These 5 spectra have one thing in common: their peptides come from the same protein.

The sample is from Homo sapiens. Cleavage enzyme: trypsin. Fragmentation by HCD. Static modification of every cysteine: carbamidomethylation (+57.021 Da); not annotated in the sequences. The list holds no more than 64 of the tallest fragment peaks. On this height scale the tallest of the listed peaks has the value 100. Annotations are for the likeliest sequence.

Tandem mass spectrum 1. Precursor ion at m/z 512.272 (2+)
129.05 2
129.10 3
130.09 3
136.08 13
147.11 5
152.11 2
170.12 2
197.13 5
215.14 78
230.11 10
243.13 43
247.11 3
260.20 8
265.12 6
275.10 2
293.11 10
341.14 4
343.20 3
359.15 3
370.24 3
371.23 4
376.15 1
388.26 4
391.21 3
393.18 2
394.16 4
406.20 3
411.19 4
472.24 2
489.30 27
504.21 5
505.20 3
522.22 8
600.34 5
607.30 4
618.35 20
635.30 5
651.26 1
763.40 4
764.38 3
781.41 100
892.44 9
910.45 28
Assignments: 147.11 y1, 260.20 y2, 388.26 y3, 489.30 y4, 618.35 y5, 781.41 y6, 391.21 y6^2+, 910.45 y7, 243.13 b2, 406.20 b3, 129.10 y1-H2O, 130.09 y1-NH3, 370.24 y3-H2O, 371.23 y3-NH3, 600.34 y5-H2O, 763.40 y6-H2O, 764.38 y6-NH3, 892.44 y7-H2O, 215.14 a2, 230.11 int(TQ), 265.12 int(EY-CO), 275.10 int(EY-H2O), 293.11 int(EY), 341.14 int(ETQ-H2O), 343.20 int(TQI), 359.15 int(ETQ), 376.15 int(YET-H2O), 394.16 int(YET), 472.24 int(ETQI), 522.22 int(YETQ), 136.08 imm. Y
Peptide call: LEYETQIK - near certain, 99%

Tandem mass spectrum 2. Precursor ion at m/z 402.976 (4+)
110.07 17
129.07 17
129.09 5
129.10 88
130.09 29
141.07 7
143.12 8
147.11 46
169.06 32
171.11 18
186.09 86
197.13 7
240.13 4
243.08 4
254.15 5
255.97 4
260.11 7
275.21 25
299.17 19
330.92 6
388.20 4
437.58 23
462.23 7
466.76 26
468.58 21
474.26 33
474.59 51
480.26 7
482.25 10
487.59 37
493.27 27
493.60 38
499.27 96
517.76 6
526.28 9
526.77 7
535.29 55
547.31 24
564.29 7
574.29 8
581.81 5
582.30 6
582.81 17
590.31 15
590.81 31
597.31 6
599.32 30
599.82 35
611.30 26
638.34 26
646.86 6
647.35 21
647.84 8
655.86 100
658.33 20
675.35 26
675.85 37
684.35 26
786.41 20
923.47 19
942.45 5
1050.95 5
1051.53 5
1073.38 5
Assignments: 147.11 y1, 275.21 y2, 466.76 y8^2+, 535.29 y9^2+, 599.32 y10^2+, 655.86 y11^2+, 437.58 y11^3+, 480.26 y12^3+, 499.27 y13^3+, 171.11 b2, 299.17 b3, 129.10 y1-H2O, 130.09 y1-NH3, 474.26 y4-NH3, 526.28 y9-H2O^2+, 526.77 y9-NH3^2+, 590.31 y10-H2O^2+, 590.81 y10-NH3^2+, 646.86 y11-H2O^2+, 647.35 y11-NH3^2+, 143.12 a2, 186.09 int(GQ), 110.07 imm. H, 599.82 y10^2+ isotope
Peptide call: LGQLQHGLRDSEKK - near certain, 99%

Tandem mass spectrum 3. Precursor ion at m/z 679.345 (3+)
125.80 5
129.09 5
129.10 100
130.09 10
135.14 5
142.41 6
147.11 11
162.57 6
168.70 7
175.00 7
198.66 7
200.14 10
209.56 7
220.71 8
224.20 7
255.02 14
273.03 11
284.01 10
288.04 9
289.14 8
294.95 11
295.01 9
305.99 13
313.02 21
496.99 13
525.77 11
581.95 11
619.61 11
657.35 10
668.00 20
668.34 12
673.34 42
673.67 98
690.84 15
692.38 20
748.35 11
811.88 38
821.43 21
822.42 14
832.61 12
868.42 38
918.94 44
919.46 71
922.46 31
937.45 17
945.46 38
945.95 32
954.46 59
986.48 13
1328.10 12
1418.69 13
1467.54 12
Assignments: 147.11 y1, 692.38 y5, 821.43 y6, 922.46 y7, 525.77 y8^2+, 811.88 y13^2+, 868.42 y14^2+, 918.94 y15^2+, 954.46 y16^2+, 200.14 b2, 657.35 b6, 986.48 b9, 945.46 b16^2+, 129.10 y1-H2O, 130.09 y1-NH3, 945.95 y16-NH3^2+, 673.34 parent-H2O^3+, 673.67 parent-NH3^3+
Peptide call: KATLQDNTNQTENRFQK - near certain, 99%

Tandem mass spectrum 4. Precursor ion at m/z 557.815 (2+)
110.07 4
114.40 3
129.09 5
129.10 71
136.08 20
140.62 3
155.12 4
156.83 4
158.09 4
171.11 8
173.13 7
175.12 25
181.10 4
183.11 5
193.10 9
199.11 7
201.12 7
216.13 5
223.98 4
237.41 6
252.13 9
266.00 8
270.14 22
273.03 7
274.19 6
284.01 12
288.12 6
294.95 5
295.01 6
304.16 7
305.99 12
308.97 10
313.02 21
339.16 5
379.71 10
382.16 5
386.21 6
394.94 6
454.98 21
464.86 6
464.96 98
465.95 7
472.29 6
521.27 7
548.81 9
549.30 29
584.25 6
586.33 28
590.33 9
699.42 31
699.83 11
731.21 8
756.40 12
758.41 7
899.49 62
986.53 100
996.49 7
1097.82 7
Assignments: 175.12 y1, 472.29 y4, 586.33 y5, 699.42 y6, 899.49 y8, 986.53 y9, 216.13 b2, 158.09 y1-NH3, 199.11 b2-NH3, 270.14 b3-NH3, 548.81 parent-H2O^2+, 549.30 parent-NH3^2+, 288.12 int(SAE)
Peptide call: KSAELNSPLR - near certain, 99%

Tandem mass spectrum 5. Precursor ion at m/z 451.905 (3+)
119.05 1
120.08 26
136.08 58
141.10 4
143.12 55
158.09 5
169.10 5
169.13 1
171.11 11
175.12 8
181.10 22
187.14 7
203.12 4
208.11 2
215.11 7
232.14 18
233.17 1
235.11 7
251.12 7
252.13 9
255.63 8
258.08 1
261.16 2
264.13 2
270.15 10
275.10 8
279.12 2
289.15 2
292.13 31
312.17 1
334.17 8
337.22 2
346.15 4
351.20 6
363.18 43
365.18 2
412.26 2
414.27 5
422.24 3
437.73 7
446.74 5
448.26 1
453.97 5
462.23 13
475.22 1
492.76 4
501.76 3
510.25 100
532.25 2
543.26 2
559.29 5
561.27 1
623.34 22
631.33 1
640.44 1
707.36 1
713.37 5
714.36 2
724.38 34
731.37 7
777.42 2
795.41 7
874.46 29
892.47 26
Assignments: 175.12 y1, 232.14 y2, 363.18 y3, 510.25 y4, 255.63 y4^2+, 623.34 y5, 312.17 y5^2+, 724.38 y6, 795.41 y7, 892.47 y8, 446.74 y8^2+, 171.11 b2, 334.17 b3, 462.23 b4, 559.29 b5, 731.37 b7, 158.09 y1-NH3, 215.11 y2-NH3, 346.15 y3-NH3, 707.36 y6-NH3, 777.42 y7-H2O, 874.46 y8-H2O, 437.73 y8-H2O^2+, 501.76 y9-H2O^2+, 713.37 b7-H2O, 714.36 b7-NH3, 143.12 a2, 141.10 int(PA-CO), 169.10 int(PA), 233.17 int(IF-CO), 251.12 int(FM-CO), 252.13 int(PAT-H2O), 261.16 int(IF), 264.13 int(YQ-CO), 270.15 int(PAT), 279.12 int(FM), 292.13 int(YQ), 120.08 imm. F, 136.08 imm. Y
Peptide call: GLYQPATIFMGR - near certain, 99%

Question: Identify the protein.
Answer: Centrosomal protein kizuna (KIZ, Q2M2Z5).

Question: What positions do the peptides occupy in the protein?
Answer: LGQLQHGLRDSEKK (20-33), LEYETQIK (106-113), GLYQPATIFMGR (151-162), KSAELNSPLR (270-279), KATLQDNTNQTENRFQK (569-585).

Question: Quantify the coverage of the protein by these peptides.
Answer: Coverage by residue: 61 of 673 (9%).